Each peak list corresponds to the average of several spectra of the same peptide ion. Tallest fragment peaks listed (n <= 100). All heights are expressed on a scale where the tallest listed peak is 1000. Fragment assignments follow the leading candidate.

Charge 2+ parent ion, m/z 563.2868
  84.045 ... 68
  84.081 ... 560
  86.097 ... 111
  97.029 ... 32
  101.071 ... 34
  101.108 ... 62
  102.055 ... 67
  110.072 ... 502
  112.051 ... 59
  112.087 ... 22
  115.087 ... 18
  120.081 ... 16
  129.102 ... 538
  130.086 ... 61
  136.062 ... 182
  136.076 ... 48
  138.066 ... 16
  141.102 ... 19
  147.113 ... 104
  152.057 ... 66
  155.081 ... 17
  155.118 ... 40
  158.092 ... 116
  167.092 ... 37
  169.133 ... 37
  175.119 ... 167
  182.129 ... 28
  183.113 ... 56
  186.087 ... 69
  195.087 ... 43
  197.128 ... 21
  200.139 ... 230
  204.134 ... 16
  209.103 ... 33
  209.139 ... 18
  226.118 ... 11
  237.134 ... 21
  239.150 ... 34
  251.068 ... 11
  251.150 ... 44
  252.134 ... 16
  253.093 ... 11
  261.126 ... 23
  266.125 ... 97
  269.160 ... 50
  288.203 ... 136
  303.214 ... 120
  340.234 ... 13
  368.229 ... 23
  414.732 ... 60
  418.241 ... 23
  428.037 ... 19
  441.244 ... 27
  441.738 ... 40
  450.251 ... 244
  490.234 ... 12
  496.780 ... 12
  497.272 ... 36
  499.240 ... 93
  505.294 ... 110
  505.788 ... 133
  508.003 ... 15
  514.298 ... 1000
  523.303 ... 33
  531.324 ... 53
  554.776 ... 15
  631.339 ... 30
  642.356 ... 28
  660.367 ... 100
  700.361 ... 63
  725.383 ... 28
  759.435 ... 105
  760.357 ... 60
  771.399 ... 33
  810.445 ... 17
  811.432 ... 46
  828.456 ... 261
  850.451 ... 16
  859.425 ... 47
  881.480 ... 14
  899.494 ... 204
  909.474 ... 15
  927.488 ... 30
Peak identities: {"147.113": "y1 +K", "303.214": "y2 +R", "418.241": "y3 +D", "531.324": "y4 +I", "660.367": "y5 +E", "759.435": "y6 +V", "499.240": "y8^2+ +AS(ph)", "200.139": "b2 +KA", "490.234": "b8^2+", "129.102": "y1-H2O", "130.086": "y1-NH3", "642.356": "y5-H2O", "828.456": "y7-H3PO4", "414.732": "y7-H3PO4^2+", "899.494": "y8-H3PO4", "450.251": "y8-H3PO4^2+", "182.129": "b2-H2O", "183.113": "b2-NH3", "269.160": "b3-H3PO4", "368.229": "b4-H3PO4", "497.272": "b5-H3PO4", "725.383": "b7-H3PO4", "881.480": "b8-H3PO4", "441.244": "b8-H3PO4^2+", "101.108": "a1", "514.298": "prec-H3PO4^2+", "554.776": "prec-NH3^2+", "84.045": "imm E-H2O", "84.081": "imm K-NH3", "86.097": "imm L/I", "102.055": "imm E", "112.087": "imm R-NH3"}
Proposed peptide: KAS(ph)VEIDRK, 99%
Modified residues: phosphorylation on S3 | Molecular formula: C44H81N14O18P | Monoisotopic mass: 1124.5591 Da | Bonds covered: 8 of 8 | Protein: Large ribosomal subunit protein bL20 (rplT, P0A7L3) | Residues: 85-93

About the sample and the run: The specimen is from Escherichia coli. The data were collected using HCD fragmentation.